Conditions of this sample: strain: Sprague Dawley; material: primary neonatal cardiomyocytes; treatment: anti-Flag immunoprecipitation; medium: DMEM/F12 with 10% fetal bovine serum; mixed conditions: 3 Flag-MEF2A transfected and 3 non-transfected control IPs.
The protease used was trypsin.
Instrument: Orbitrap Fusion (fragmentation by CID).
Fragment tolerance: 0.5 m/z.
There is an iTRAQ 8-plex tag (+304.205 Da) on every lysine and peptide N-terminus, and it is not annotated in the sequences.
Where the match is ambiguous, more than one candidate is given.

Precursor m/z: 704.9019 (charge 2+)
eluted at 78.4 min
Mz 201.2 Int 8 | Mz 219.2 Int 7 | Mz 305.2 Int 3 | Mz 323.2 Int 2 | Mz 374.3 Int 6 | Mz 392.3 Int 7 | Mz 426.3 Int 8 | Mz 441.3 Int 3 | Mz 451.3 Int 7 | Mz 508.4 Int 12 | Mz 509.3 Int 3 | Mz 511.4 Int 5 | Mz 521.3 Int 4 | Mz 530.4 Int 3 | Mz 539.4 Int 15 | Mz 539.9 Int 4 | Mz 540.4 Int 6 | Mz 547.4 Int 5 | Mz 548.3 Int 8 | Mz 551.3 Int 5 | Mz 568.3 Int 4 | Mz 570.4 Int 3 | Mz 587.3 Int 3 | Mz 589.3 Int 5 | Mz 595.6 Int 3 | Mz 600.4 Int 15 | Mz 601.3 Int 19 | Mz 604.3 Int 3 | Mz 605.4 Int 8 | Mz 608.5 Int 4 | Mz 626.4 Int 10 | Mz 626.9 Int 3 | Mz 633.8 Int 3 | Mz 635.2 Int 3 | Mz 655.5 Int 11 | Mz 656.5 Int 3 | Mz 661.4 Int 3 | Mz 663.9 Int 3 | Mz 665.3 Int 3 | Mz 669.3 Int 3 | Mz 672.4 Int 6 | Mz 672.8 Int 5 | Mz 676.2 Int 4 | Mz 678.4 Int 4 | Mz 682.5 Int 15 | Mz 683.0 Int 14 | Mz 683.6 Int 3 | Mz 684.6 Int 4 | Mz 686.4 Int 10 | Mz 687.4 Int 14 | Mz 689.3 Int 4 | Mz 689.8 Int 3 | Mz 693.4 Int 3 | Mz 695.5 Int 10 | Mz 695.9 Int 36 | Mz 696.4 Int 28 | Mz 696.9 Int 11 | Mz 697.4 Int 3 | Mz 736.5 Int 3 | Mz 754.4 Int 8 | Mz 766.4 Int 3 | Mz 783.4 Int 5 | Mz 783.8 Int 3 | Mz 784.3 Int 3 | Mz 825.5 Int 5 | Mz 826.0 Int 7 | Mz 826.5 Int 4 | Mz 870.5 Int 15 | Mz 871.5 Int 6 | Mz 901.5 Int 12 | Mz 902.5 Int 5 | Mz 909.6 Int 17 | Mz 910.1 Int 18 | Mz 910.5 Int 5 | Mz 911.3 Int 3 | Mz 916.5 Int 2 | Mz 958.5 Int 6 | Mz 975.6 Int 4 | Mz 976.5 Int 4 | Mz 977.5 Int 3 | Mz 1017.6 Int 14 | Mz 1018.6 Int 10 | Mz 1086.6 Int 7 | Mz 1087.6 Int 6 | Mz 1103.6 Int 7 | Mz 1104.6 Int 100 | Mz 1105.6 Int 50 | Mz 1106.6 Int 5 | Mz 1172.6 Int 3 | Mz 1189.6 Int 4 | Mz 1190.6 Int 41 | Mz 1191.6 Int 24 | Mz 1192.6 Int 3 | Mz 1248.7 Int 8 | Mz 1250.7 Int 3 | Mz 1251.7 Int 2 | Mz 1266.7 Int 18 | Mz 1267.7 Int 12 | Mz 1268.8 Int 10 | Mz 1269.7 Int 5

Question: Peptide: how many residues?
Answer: A total of 7 residues.

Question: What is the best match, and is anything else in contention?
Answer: SFSQFGK (confidence 99%)

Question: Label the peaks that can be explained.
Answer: prec-18^2 at 695.9 | b2 at 539.4 | y5 at 870.5 | y6 at 1017.6 | b5 at 901.5 | y2 at 508.4 | y3 at 655.5 | b3 at 626.4 | y6+i at 1018.6 | b4 at 754.4 | b1 at 392.3 | y1 at 451.3 | b6 at 958.5 | y5+i at 871.5 | b5+i at 902.5 | y4 at 783.4 | a2 at 511.4 | b2-18 at 521.3 | b4-18 at 736.5 | y3+i at 656.5